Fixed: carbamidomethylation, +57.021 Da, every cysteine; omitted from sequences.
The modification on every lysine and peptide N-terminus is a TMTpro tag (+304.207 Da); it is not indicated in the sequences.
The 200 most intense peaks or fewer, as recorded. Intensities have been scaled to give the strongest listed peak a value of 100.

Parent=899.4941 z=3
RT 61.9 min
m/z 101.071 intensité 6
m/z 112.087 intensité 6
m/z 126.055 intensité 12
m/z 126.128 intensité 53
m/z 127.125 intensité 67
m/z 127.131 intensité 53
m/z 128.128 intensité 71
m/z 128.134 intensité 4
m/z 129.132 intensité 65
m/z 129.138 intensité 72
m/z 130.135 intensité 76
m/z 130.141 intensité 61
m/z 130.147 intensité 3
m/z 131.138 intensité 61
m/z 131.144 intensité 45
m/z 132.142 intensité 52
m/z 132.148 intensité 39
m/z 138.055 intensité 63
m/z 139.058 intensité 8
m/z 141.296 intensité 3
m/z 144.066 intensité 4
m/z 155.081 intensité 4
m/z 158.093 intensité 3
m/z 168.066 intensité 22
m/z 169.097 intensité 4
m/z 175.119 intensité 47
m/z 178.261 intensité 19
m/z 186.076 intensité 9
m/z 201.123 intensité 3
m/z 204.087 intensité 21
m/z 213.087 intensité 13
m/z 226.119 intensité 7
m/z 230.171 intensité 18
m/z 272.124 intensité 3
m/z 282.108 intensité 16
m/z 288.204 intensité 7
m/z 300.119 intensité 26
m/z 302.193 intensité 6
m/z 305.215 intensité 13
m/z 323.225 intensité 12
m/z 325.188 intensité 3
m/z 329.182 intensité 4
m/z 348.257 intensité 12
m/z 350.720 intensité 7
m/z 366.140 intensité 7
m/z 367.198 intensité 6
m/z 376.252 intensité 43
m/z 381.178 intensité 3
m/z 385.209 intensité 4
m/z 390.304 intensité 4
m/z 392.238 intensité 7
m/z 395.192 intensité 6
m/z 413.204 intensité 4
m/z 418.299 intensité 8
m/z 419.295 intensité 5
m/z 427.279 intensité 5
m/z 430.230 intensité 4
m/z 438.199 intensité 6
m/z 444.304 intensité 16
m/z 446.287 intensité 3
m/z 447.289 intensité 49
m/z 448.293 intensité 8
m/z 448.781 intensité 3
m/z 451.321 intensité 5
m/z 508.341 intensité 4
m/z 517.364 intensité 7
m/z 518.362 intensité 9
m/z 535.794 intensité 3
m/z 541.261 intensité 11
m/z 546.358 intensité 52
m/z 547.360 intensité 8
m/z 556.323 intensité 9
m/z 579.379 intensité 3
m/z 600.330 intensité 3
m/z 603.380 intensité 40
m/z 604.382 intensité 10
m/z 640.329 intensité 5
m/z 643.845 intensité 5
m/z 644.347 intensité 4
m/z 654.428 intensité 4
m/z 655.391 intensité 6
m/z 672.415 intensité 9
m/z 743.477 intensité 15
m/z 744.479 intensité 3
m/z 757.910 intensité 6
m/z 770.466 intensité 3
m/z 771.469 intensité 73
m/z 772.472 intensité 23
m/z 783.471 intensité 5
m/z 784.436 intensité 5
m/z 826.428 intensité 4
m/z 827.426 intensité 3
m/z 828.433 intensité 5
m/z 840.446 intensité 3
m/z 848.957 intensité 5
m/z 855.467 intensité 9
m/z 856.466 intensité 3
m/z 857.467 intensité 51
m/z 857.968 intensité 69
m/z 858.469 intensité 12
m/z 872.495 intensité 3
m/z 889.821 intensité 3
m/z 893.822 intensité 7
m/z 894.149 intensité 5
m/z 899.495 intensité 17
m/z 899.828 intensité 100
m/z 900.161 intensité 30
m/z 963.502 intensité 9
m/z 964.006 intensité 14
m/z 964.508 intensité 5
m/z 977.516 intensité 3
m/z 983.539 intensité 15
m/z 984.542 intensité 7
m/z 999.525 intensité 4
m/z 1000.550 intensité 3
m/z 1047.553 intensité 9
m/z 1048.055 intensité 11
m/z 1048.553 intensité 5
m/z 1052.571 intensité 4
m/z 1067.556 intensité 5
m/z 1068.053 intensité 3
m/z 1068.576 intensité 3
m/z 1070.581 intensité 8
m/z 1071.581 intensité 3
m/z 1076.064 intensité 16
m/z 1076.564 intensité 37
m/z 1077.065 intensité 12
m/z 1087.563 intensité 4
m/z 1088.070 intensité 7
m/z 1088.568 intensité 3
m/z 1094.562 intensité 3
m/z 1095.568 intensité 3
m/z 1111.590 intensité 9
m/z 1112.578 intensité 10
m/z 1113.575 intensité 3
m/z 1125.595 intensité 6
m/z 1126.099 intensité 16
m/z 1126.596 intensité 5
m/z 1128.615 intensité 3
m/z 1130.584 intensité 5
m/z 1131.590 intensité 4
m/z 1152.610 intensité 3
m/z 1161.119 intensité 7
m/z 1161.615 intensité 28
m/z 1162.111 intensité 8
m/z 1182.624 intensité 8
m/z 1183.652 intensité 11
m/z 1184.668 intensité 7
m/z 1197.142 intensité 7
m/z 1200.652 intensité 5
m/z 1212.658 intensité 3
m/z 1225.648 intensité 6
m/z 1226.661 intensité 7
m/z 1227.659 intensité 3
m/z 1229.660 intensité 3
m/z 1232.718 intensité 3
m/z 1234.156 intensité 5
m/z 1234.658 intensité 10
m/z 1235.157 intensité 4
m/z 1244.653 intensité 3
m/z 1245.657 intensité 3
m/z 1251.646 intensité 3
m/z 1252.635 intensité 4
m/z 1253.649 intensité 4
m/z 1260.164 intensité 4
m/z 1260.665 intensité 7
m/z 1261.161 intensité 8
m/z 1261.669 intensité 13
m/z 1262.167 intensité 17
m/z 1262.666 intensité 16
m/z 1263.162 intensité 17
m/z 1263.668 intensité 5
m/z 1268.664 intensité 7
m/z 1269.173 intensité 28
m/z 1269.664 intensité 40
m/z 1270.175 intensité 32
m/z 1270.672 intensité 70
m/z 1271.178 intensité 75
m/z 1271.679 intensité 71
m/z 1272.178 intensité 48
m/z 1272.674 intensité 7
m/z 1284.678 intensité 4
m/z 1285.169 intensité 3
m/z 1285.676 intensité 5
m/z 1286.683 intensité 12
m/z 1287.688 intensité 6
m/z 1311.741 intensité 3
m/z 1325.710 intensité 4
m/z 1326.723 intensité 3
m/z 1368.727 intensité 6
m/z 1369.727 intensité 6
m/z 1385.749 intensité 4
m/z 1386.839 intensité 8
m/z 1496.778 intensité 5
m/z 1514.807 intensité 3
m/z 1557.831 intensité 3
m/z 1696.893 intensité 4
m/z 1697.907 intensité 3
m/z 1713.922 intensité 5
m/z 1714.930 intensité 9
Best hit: AAVGPAPDSLQVSAQQAEVELRR
Chance of being right: 99%
PTMs: only the fixed ones; Chemical formula: C109[13C]7H195N33[15N]2O38; Theoretical neutral mass: 2695.4578 Da; Precursor mass error: +1.0 ppm; Matched intensity: 60%; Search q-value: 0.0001; Source protein: Rab-interacting lysosomal protein (Rilp, Q5ND29); Precursor neutral mass: 2695.460 Da
Ion assignments: 175.119 -> y1, 444.304 -> y3, 672.415 -> y5, 872.495 -> y7, 1000.550 -> y8, 1128.615 -> y9, 600.330 -> y10^2, 1286.683 -> y11, 643.845 -> y11^2, 1385.749 -> y12, 1713.922 -> y15, 857.467 -> y15^2, 963.502 -> y17^2, 1047.553 -> y19^2, 1076.064 -> y20^2, 1125.595 -> y21^2, 1161.119 -> y22^2, 376.252 -> b1, 447.289 -> b2, 546.358 -> b3, 603.380 -> b4, 771.469 -> b6, 983.539 -> b8, 1070.581 -> b9, 158.093 -> y1-NH3, 427.279 -> y3-NH3, 556.323 -> y4-NH3, 655.391 -> y5-NH3, 784.436 -> y6-NH3, 855.467 -> y7-NH3, 1111.590 -> y9-NH3, 1182.624 -> y10-NH3, 1268.664 -> y11-H2O, 1368.727 -> y12-NH3, 1496.778 -> y13-NH3, 848.957 -> y15-NH3^2, 1067.556 -> y20-NH3^2, 1152.610 -> y22-NH3^2, 1052.571 -> b9-H2O, 348.257 -> a1, 419.295 -> a2, 518.362 -> a3, 743.477 -> a6, 893.822 -> prec-NH3^3, 899.495 -> prec^3, 155.081 -> GP internal, 169.097 -> PA internal, 201.123 -> SL internal, 213.087 -> PD internal, 226.119 -> GPA internal, 282.108 -> PDS-H2O internal, 300.119 -> PDS internal, 325.188 -> AVGP internal, 329.182 -> SLQ internal, 381.178 -> PAPD internal, 413.204 -> PDSL internal, 541.261 -> PDSLQ internal, 640.329 -> PDSLQV internal, 101.071 -> Q immonium, 112.087 -> R-NH3 immonium, 305.215 -> cleaved tag, 126.128 -> tag reporter, 127.125 -> tag reporter, 127.131 -> tag reporter, 128.128 -> tag reporter, 128.134 -> tag reporter, 129.132 -> tag reporter, 129.138 -> tag reporter, 130.135 -> tag reporter, 130.141 -> tag reporter, 130.147 -> tag reporter, 131.138 -> tag reporter, 131.144 -> tag reporter, 132.142 -> tag reporter, 132.148 -> tag reporter, 448.293 -> b2+i, 547.360 -> b3+i, 604.382 -> b4+i, 644.347 -> y11^2+i, 744.479 -> a6+i, 772.472 -> b6+i, 856.466 -> y7-NH3+i, 857.968 -> y15^2+i, 858.469 -> y15^2+2i, 894.149 -> prec-NH3^3+i, 964.006 -> y17^2+i, 964.508 -> y17^2+2i, 984.542 -> b8+i, 1048.055 -> y19^2+i, 1048.553 -> y19^2+2i, 1068.053 -> y20-NH3^2+i, 1071.581 -> b9+i, 1076.564 -> y20^2+i, 1077.065 -> y20^2+2i, 1287.688 -> y11+i, 1369.727 -> y12-NH3+i, 1714.930 -> y15+i

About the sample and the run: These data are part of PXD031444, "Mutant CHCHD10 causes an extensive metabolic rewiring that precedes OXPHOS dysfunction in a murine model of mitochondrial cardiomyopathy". Species: Mus musculus. The sample: material: heart. The digestion used trypsin. MS instrument: Orbitrap Fusion Lumos | fragmentation: HCD.